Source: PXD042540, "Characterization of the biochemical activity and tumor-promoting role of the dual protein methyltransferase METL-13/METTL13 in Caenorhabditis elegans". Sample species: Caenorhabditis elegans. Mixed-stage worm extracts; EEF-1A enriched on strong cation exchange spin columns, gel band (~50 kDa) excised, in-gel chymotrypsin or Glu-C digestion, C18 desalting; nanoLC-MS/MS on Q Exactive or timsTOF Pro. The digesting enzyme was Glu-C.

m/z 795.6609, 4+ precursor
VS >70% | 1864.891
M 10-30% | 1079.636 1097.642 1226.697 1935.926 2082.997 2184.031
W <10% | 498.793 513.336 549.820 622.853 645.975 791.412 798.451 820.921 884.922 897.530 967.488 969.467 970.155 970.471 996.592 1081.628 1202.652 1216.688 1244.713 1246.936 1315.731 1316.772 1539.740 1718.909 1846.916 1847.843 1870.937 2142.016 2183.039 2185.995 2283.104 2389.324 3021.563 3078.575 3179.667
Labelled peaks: y16 = 1864.891, y18 = 2082.997, y19 = 2184.031, b11 = 1097.642, b11-H2O = 1079.636, y17 = 1935.926, b12-H2O = 1226.697, b13 = 1315.731, b9 = 897.530, y20 = 2283.104, b10 = 996.592, y17 3+ = 645.975, b8 = 798.451, b12 2+ = 622.853, y16-NH3 = 1847.843, b5 = 513.336, prec-NH3 4+ = 791.412, y27 = 3021.563, y28 = 3078.575, y26 3+ = 970.155, b10 2+ = 498.793, b12 = 1244.713
Shortlist: {"TGIIKPGMVVTFAPQNVTTEVKSVEMHHE": "90%"}
Modifications: none; Elemental formula: C140H227N37O43S2; Calculated mass: 3178.6155 Da; Precursor error: -0.3 ppm; Matched intensity: 85%; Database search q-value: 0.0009; From protein: Elongation factor 1-alpha (eef-1A.1, P53013); Position in protein: 269-297; Order not shown by the fragments: I4-K5, P6-M8, P14-E29